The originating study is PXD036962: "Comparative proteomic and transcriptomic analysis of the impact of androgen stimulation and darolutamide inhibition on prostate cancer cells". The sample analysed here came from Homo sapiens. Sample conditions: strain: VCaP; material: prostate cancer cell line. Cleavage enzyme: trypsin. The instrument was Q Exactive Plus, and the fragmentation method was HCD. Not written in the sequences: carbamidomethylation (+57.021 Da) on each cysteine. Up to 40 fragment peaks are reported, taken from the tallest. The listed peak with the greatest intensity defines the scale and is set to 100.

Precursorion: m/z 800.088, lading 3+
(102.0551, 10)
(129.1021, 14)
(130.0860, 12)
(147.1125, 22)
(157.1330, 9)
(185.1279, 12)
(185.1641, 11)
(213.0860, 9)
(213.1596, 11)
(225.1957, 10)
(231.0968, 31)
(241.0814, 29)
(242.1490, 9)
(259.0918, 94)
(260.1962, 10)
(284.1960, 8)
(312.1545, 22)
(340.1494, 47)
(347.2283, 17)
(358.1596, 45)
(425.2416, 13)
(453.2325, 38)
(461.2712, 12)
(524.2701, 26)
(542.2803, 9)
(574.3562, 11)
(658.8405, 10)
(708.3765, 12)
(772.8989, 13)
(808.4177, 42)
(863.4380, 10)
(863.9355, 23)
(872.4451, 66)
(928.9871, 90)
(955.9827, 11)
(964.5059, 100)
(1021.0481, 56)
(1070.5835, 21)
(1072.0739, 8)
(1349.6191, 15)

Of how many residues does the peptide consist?
21 amino acid residues.

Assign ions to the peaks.
- 102.0551: a1
- 129.1021: y1-18
- 130.0860: y1-17
- 147.1125: y1
- 157.1330: internal-LA-28
- 185.1279: internal-LA
- 185.1641: internal-VL-28
- 213.1596: internal-VL
- 231.0968: a2
- 241.0814: b2-18
- 242.1490: internal-LQ
- 259.0918: b2
- 260.1962: y2
- 284.1960: internal-VLA
- 340.1494: b3-18
- 347.2283: y3
- 358.1596: b3
- 453.2325: b4-18
- 461.2712: y4
- 524.2701: b5-18
- 542.2803: b5
- 574.3562: y5
- 658.8405: y11^2
- 708.3765: y12^2
- 772.8989: y13^2
- 808.4177: y14^2
- 863.4380: y15-18^2
- 863.9355: y15-17^2
- 872.4451: y15^2
- 928.9871: y16^2
- 964.5059: y17^2
- 1021.0481: y18^2
- 1070.5835: y19^2

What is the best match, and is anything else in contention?
EEVLALQAEVAQREEELNSLK, 0.99

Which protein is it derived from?
Adenylyltransferase and sulfurtransferase MOCS3 (MOCS3, O95396), residues 5 to 25.

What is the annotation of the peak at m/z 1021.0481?
The ion y18^2 gives the peak at m/z 1021.0481; it corresponds to the last 18 residues (LALQAEVAQREEELNSLK), charge 2+.

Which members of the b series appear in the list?
b2, b3 and b5.